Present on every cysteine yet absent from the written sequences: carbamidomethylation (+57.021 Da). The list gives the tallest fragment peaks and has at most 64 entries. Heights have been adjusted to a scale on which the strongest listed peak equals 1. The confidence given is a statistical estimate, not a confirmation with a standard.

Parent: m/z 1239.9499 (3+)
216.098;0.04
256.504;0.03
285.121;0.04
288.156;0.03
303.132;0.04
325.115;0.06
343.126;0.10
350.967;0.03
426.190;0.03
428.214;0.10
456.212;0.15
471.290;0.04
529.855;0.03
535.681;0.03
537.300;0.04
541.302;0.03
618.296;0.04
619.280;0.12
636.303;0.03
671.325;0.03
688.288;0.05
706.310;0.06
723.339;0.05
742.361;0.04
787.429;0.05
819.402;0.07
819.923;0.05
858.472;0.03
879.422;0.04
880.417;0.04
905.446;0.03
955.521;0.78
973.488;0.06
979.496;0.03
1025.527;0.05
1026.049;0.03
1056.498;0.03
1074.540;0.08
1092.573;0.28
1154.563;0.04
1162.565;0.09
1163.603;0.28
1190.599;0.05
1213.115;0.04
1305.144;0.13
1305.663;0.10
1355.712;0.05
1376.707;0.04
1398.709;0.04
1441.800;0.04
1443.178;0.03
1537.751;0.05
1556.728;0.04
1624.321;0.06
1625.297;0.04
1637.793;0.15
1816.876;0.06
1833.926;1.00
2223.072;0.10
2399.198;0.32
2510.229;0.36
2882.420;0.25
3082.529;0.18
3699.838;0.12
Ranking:
1) QSSGLYSLSSVVSVTSSSQPVTCNVAHPATNTKVD[Dehydrated]K (confidence 0.60)
2) QSSGLYSLSSVVSVTSSSQPVTCNVAHPAT[Dehydrated]NTKVDK (confidence 0.15)
3) QSSGLYSLSSVVSVTSSSQPVTCNVAHPATNT[Dehydrated]KVDK (confidence 0.15)
4) something else (confidence 0.10)
Precursor neutral mass: 3716.828 Da
Peaks accounted for under the best match: 216.10 = b2 | 285.12 = b3-H2O | 288.16 = SLS internal | 303.13 = b3 | 343.13 = b4-NH3 | 456.21 = b5-NH3 | 471.29 = y4 | 618.30 = b6-H2O | 619.28 = b6-NH3 | 636.30 = b6 | 706.31 = b7-NH3 | 723.34 = b7 | 787.43 = y7 | 819.40 = y15++ | 858.47 = y8 | 905.45 = b9-H2O | 955.52 = y9 | 1092.57 = y10 | 1162.57 = y22++ | 1163.60 = y11 | 1190.60 = b12-H2O | 1305.14 = y25++ | 1376.71 = y13 | 1637.79 = y15 | 1816.88 = y17-NH3 | 1833.93 = y17 | 2223.07 = y21 | 2510.23 = y24 | 2882.42 = y28 | 3082.53 = y30

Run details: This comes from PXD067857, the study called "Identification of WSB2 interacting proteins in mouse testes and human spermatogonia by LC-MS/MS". The study covers Homo sapiens and Mus musculus. Experimental condition: material: spermatogonia cell line lysate; treatment: anti-WSB2 pull-down. The digesting enzyme was trypsin. Spectrometer: Orbitrap Fusion Lumos. Fragment m/z values are singly charged equivalents where a charge could be assigned, and as recorded otherwise.